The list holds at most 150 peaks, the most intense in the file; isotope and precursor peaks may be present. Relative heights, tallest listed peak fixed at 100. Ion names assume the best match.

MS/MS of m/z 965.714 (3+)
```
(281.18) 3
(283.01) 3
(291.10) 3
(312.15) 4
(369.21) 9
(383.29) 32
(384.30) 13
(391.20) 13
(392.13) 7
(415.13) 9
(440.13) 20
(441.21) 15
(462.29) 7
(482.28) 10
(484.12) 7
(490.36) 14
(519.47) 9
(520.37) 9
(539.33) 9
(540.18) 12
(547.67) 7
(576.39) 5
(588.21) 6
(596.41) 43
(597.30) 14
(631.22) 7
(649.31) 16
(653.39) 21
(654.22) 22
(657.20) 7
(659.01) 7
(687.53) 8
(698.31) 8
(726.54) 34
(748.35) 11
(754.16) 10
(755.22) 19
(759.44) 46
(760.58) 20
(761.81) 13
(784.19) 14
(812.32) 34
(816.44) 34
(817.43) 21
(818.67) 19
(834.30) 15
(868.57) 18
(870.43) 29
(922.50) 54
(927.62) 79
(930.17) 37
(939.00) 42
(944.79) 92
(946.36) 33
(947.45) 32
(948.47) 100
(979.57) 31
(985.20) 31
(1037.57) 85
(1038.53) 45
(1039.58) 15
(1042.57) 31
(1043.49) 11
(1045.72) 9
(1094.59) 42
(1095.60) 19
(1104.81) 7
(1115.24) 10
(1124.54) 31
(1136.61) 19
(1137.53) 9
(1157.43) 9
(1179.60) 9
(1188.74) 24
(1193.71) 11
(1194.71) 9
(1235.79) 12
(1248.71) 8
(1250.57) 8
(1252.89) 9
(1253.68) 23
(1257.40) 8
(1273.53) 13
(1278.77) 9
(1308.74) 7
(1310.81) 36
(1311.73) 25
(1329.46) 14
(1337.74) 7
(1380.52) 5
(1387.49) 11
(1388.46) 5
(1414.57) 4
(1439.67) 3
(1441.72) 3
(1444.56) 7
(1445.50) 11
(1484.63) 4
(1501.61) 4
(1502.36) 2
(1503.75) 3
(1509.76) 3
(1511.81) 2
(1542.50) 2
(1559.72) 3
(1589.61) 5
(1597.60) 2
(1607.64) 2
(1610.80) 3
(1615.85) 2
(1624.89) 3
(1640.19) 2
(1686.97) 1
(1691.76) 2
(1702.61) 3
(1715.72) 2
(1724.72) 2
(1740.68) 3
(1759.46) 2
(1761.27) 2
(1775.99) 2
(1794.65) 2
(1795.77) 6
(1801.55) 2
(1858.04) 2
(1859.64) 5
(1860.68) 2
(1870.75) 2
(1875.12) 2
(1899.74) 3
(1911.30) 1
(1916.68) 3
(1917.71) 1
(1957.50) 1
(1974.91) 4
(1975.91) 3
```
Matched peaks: none
Sequence: none found

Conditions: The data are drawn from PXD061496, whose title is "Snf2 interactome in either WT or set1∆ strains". The sample material stems from Saccharomyces cerevisiae. Recorded for this sample: material: Snf2-GFP affinity purification; extract: GFP nanobody pull-down, in-gel trypsin digest. The proteins were cleaved with trypsin. Acquired on Orbitrap Fusion. Fragment masses are of low resolution, good to about 0.5 m/z.